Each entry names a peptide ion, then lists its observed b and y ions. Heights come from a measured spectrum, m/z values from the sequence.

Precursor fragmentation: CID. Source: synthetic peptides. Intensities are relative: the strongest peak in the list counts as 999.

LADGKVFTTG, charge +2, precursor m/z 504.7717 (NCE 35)
177.087 90 y2
185.128 280 b2
278.135 60 y3
300.155 80 b3
357.177 30 b4
366.208 10 b7(2+)
412.711 30 y8(2+)
416.732 30 b8(2+)
425.203 60 y4
448.230 50 y9(2+)
467.256 340 b9(2+)
485.272 70 b5
524.271 30 y5
584.340 80 b6
652.366 30 y6
709.388 130 y7
731.409 180 b7
824.415 999 y8
832.456 220 b8
895.452 100 y9

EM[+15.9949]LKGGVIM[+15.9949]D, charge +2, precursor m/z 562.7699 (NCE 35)
277.085 48 b2
281.080 999 y2
390.169 48 b3
394.164 677 y3
422.733 32 b8(2+)
493.233 64 y4
496.251 435 b9(2+)
498.249 48 y9(2+)
518.264 48 b4
550.254 97 y5
607.276 370 y6
632.307 16 b6
731.376 129 b7
735.371 274 y7
844.460 258 b8
848.455 242 y8

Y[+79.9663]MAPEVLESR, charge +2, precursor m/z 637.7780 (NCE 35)
262.151 60 y2
375.077 450 b2
391.194 130 y3
415.224 30 y7(2+)
446.115 250 b3
450.743 120 y8(2+)
504.278 230 y4
516.263 20 y9(2+)
543.167 150 b4
603.346 70 y5
672.210 20 b5
732.389 30 y6
771.278 150 b6
829.441 999 y7
884.362 130 b7
900.479 350 y8
1013.405 60 b8
1100.437 10 b9

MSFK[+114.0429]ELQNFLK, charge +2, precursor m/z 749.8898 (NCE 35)
260.197 80 y2
366.148 20 b3
407.265 130 y3
489.739 90 b7(2+)
521.308 380 y4
567.319 250 y8(2+)
608.286 210 b4
620.295 20 b9(2+)
640.854 999 y9(2+)
649.367 360 y5
676.837 40 b10(2+)
684.370 220 y10(2+)
737.329 130 b5
762.451 360 y6
850.413 220 b6
891.493 639 y7
978.471 200 b7
1092.514 80 b8
1133.631 180 y8
1239.583 110 b9
1280.700 30 y9
1352.667 210 b10
1367.732 20 y10

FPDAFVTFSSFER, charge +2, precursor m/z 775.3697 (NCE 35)
245.128 20 b2
304.162 20 y2
360.155 80 b3
386.685 10 y6(2+)
431.193 160 b4
437.209 20 y7(2+)
451.230 40 y3
538.262 130 y4
560.277 60 y9(2+)
578.261 160 b5
625.294 330 y5
677.329 210 b6
701.836 230 y12(2+)
873.410 999 y7
925.445 80 b8
972.479 689 y8
1012.477 40 b9
1119.547 440 y9
1190.584 130 y10
1305.611 160 y11
1375.620 30 b12
1402.664 70 y12

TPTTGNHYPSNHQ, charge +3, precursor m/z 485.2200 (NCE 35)
147.076 30 y1
199.108 220 b2
284.135 20 y2
291.635 150 y5(2+)
300.155 20 b3
355.167 260 b7(2+)
373.167 90 y6(2+)
398.178 40 y3
401.203 30 b4
436.698 809 b8(2+)
441.696 70 y7(2+)
458.225 60 b5
498.718 20 y8(2+)
527.228 170 y9(2+)
528.741 20 b10(2+)
572.267 20 b6
577.752 160 y10(2+)
582.263 999 y5
585.762 10 b11(2+)
628.276 589 y11(2+)
654.292 220 b12(2+)
676.803 60 y12(2+)
709.326 190 b7
745.326 60 y6
872.390 30 b8

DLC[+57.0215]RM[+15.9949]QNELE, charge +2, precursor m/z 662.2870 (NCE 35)
261.145 80 y2
389.149 20 b3
390.187 20 y3
504.230 40 y4
532.218 320 b8(2+)
545.250 40 b4
548.232 100 y8(2+)
588.760 999 b9(2+)
604.774 40 y9(2+)
632.289 30 y5
692.285 30 b5
779.324 30 y6
820.344 90 b6
934.387 70 b7
935.425 60 y7
1063.430 220 b8
1095.456 20 y8
1176.514 40 b9